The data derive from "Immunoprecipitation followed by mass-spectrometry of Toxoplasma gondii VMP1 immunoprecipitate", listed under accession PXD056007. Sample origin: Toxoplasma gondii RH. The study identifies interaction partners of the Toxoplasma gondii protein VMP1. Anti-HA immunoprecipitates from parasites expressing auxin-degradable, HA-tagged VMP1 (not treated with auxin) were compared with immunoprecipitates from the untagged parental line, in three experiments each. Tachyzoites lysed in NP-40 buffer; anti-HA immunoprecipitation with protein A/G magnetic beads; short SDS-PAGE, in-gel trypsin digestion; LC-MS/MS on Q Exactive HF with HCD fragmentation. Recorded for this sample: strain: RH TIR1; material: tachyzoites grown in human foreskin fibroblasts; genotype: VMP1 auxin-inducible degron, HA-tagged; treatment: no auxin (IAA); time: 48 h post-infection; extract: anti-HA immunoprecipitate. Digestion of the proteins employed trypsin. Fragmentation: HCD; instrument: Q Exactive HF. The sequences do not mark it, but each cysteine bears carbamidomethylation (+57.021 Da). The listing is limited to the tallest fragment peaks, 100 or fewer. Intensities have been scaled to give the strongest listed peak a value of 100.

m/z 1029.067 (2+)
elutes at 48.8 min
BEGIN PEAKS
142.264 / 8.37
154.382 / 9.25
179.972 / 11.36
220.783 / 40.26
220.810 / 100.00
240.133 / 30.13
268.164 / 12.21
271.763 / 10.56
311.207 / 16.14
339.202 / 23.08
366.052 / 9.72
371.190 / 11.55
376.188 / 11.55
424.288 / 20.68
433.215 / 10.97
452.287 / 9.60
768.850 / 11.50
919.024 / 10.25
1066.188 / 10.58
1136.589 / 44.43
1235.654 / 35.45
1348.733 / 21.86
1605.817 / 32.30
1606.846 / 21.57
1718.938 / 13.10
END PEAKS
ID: VPAAIQELVSTSTTLLGSGGR (probable)
Molecular formula: C88H153N25O31
Share of listed intensity explained: 55%
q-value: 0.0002
Protein: Zinc finger (CCCH type) motif-containing protein (BN1205_071440, B9QM08)
Position in protein: 586-606
Measured neutral mass: 2056.119 Da
Assignments: y4 (376.19), y5 (433.22), y12 (1136.59), y13 (1235.65), y14 (1348.73), y16 (1605.82), y17 (1718.94), b3 (268.16), b4 (339.20), b5 (452.29), a4 (311.21), a5 (424.29), PAA internal (240.13), IQE internal (371.19)